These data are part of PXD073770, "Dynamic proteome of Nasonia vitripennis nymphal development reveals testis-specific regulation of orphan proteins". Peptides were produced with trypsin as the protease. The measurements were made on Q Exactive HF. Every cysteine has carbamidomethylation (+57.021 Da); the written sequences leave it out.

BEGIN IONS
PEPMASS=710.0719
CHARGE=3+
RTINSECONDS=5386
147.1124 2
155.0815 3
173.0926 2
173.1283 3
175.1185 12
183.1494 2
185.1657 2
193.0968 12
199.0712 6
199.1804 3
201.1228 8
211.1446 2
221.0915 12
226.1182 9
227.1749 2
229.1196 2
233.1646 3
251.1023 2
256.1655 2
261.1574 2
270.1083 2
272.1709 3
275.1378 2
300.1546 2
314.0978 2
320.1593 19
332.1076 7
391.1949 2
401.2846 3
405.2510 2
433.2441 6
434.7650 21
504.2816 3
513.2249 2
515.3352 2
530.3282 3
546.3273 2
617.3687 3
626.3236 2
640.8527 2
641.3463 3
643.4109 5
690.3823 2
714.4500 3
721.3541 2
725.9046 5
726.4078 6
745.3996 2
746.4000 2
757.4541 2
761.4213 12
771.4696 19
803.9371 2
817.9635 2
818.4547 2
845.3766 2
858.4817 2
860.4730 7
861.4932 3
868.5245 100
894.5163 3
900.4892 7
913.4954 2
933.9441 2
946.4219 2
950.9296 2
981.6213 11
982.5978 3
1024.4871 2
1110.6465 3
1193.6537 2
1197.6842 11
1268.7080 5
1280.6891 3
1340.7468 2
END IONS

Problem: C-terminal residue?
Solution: Residue: arginine (R).

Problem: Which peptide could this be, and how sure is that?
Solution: {"GYVLLATAAASELPGALELLR": "99%"}

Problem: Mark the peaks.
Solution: y1 at 175.1185, y3 at 401.2846, y4 at 530.3282, y5 at 643.4109, y6 at 714.4500, y7 at 771.4696, y8 at 868.5245, y8(2+) at 434.7650, y10 at 1110.6465, y11 at 1197.6842, y12 at 1268.7080, b2 at 221.0915, b3 at 320.1593, b4 at 433.2441, b5 at 546.3273, b6 at 617.3687, a2 at 193.0968, a4 at 405.2510, internal PG at 155.0815, internal AT at 173.0926, internal LP-28 at 183.1494, internal LL-28 at 199.1804, internal LP at 211.1446, internal PGA at 226.1182, internal LL at 227.1749

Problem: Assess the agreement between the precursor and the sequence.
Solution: The m/z should be 710.0719 in theory, so the error is 0.0 ppm.

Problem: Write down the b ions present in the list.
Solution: b2, b3, b4, b5 and b6.

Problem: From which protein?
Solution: Uncharacterized protein (A0A7M7HDN0), residues 324 to 344.